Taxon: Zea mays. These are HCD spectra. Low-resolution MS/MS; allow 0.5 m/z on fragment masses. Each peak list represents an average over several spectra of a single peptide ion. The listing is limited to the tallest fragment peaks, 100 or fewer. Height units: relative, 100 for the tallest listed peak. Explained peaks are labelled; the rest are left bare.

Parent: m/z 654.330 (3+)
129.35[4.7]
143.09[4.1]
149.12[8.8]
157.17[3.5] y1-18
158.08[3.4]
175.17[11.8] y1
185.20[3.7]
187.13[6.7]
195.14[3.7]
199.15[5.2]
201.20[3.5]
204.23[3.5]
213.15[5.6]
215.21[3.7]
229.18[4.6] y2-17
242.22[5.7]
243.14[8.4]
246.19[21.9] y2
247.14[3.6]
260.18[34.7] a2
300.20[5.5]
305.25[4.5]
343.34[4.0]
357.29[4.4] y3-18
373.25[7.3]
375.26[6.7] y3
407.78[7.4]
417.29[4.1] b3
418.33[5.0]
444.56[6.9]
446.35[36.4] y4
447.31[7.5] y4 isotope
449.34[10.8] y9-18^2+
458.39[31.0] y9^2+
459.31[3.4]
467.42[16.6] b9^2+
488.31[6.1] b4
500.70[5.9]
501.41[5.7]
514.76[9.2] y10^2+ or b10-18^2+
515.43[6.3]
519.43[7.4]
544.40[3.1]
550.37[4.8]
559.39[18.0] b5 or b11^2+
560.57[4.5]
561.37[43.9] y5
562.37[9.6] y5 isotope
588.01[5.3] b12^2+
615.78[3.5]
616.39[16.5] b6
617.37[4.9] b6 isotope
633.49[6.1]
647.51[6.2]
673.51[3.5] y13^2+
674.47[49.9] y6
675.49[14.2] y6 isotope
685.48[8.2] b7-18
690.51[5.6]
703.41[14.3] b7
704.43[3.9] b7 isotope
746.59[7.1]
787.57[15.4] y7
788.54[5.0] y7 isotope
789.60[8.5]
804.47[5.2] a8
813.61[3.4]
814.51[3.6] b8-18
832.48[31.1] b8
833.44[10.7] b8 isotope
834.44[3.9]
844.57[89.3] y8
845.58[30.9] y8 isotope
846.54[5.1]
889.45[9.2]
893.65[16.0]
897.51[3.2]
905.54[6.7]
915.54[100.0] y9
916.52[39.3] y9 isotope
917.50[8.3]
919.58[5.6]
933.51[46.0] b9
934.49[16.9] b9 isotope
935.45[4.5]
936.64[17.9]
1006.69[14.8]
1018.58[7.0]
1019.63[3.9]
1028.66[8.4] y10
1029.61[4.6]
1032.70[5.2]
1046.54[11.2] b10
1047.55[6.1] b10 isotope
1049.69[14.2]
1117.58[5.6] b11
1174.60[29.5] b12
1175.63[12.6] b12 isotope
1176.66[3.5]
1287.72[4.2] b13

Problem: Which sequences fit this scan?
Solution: RMEAAGSETLAGLLDAEAR 99%

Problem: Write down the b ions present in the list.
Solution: b3, b4, b6, b7, b8, b9, b10, b11, b12 and b13.

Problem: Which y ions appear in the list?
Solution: y1, y2, y3, y4, y5, y6, y7, y8, y9, y10 and y13.

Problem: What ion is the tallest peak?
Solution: That peak, m/z 915.54, is y9: the last 9 residues (AGLLDAEAR), charge 1+.